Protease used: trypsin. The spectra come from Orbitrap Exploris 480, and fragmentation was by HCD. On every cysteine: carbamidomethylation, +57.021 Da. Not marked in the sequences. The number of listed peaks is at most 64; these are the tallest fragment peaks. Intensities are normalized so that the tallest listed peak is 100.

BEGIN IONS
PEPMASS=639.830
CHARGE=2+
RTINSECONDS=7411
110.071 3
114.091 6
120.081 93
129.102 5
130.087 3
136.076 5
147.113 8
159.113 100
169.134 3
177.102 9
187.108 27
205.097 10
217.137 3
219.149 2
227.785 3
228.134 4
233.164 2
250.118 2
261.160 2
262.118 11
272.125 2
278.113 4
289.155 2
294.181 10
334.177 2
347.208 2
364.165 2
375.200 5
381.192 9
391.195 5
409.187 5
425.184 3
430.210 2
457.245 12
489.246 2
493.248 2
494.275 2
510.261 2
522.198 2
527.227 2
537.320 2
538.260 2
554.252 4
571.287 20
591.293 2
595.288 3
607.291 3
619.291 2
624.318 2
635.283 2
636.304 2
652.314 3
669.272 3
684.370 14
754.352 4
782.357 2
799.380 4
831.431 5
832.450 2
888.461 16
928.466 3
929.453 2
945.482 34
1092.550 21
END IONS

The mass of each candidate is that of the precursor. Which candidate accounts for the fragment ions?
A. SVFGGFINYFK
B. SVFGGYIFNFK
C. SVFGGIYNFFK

Candidate A.

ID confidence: very strong
Fragment assignments: imm(F) 120.081, y1-H2O 129.102, y1-NH3 130.087, imm(Y) 136.076, y1 147.113, a2 159.113, internal FG-CO 177.102, b2 187.108, internal FG 205.097, internal IN 228.134, internal FI-CO 233.164, internal NY-CO 250.118, internal FI 261.160, internal FGG 262.118, internal NY 278.113, y2 294.181, b3 334.177, internal FIN 375.200, b4 391.195, internal FGGF 409.187, internal NYF 425.184, b5-H2O 430.210, y3 457.245, y9-NH3++ 538.260, y4 571.287, b6 595.288, y5 684.370, y6 831.431, y7 888.461, y8 945.482, y9 1092.550